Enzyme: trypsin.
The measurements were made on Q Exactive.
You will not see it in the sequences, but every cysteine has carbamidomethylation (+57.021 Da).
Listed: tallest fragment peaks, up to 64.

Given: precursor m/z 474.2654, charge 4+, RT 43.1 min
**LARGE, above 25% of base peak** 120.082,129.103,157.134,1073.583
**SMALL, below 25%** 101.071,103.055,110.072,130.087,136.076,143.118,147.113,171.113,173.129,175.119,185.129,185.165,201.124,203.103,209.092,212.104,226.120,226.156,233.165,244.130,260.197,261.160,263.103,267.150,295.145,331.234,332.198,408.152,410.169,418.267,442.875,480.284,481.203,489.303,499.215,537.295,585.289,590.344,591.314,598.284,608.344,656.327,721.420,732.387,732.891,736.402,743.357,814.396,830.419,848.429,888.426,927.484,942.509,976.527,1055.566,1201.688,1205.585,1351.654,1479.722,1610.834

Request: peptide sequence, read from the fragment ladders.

The precursor m/z of 474.2654 at charge 4+ translates to a neutral mass of 1893.032 Da.

Beginning at water plus a proton (19.018), read the y ions from the C-terminus:
y1 147.113: +128.095 = K
y2 260.197: +113.084 = L/I
y3 331.234: +71.037 = A
y4 418.267: +87.033 = S
y5 489.303: +71.036 = A
y6 590.344: +101.041 = T
y8 848.429: +258.085 = a mass that would fit E + E
y9 976.527: +128.098 = K
y10 1073.583: +97.056 = P
y11 1201.688: +128.105 = K
y? 1610.834: +409.146 = an unread stretch
Going from the last y ion to the whole peptide (MH+): 283.21 = an unread stretch

Putting the steps together: <gap 283.21><gap 409.146>KPK<gap 258.085>TASALK. This is not a full sequence. Each L may be isoleucine.

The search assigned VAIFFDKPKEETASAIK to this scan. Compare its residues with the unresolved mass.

283.21 = VAI (calculated 283.190)
409.146 = FFD (calculated 409.164)
258.085 = EE (calculated 258.085)
Peptide mass: 1893.025 Da (calculated).

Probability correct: 0.99
Assigned peaks:
120.082	immonium F
129.103	y1-H2O
130.087	y1-NH3
143.118	a2
147.113	y1
157.134	int(AI-CO)
171.113	b2
185.129	int(AI)
201.124	y4-NH3++
226.156	int(KP)
233.165	int(IF-CO)
244.130	int(DK)
260.197	y2
261.160	int(IF)
263.103	int(FD)
267.150	int(FF-CO)
295.145	int(FF)
331.234	y3
332.198	int(AIF)
410.169	int(FFD)
418.267	y4
489.303	y5
537.295	y10++
585.289	int(PKEET)
590.344	y6
656.327	int(PKEETA)
732.387	y13++
830.419	y8-H2O
848.429	y8
976.527	y9
1055.566	y10-H2O
1073.583	y10
1201.688	y11
1610.834	y14